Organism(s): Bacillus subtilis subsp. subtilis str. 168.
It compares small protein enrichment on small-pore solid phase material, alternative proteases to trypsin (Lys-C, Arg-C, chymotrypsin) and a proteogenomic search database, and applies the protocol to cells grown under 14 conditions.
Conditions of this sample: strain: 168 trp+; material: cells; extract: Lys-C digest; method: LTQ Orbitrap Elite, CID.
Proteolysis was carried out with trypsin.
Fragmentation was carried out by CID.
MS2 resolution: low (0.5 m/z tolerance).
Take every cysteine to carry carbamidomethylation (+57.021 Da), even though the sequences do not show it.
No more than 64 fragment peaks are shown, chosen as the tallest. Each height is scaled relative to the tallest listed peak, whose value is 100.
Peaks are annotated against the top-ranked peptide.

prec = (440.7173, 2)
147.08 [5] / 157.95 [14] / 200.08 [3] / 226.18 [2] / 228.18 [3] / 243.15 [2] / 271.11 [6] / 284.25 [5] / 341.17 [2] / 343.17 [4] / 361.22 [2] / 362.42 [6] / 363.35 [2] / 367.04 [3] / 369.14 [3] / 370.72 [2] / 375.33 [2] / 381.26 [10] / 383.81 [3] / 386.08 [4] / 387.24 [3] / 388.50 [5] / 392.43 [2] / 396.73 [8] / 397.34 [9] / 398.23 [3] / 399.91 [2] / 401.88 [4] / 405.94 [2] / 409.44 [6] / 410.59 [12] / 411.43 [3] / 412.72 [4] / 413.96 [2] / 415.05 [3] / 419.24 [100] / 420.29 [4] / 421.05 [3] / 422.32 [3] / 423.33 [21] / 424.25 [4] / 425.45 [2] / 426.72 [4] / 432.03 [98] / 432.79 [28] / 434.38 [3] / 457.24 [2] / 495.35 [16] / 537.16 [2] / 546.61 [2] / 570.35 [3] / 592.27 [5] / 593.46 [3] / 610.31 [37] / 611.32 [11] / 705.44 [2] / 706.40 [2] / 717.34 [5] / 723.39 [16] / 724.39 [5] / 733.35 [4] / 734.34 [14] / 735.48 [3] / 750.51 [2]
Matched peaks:
147.08 y1 +K
284.25 y2 +H
381.26 y3 +P
495.35 y4 +N
610.31 y5 +D
723.39 y6 +I
157.95 b1 +[Carbamyl]-N
271.11 b2 +I
386.08 b3 +D
734.34 b6 +NPH
592.27 y5-H2O
705.44 y6-H2O
369.14 b3-NH3
717.34 b6-NH3
243.15 a2
432.03 precursor-H2O++
611.32 y5 M+1
724.39 y6 M+1
735.48 b6 M+1
Likeliest peptide: [Carbamyl]-NIDNPHK
Certainty: probable, 85%
Not ruled out: something else [unlikely, 15%]
Mods: carbamylation on the N-terminus
Monoisotopic mass: 879.4199 Da
Intensity explained: 47%
Backbone bonds with an ion: 6 of 6
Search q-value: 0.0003
Organism: Bacillus subtilis
Stretches of unproven order: none